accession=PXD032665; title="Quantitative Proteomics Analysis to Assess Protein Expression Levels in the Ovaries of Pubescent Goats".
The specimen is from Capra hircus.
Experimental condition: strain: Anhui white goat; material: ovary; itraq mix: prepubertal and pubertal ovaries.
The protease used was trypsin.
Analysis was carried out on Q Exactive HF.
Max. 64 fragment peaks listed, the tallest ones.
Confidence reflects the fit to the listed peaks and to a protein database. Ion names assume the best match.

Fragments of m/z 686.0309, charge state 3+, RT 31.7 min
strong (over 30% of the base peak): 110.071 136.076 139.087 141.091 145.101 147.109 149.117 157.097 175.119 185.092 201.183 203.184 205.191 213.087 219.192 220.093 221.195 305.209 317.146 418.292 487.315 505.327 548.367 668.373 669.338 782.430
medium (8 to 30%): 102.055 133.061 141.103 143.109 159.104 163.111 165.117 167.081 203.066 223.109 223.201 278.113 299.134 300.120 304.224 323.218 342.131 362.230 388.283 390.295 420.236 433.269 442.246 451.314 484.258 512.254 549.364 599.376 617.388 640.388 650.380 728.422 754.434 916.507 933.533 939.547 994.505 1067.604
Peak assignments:
imm. E	102.06
y1	133.06
imm. Y	136.08
y2-NH3	203.07
y2	220.09
y3-H2O	299.13
y3-NH3	300.12
y3	317.15
int. PDE	342.13
a1	390.30
b1	418.29
b2-H2O	487.32
b2	505.33
int. PSK[+304.2054]-H2O	599.38
int. PSK[+304.2054]	617.39
a3	640.39
b3-H2O	650.38
a4	754.43
b4	782.43
y6-NH3	916.51
y6	933.53
b6	994.51
Leading candidate: [+304.2054]-ISYNPDEPSK[+304.2054]PSN [confident, 99%]
PTMs: an iTRAQ 8-plex tag on the N-terminus and an iTRAQ 8-plex tag on K10
Calculated monoisotopic mass: 2055.0734 Da
Intensity explained: 37%
Bonds covered: 8 of 12
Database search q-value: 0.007
Observed mass: 2055.071 Da
Stretches of unproven order: Y3-N4, P5-D6, P8-K10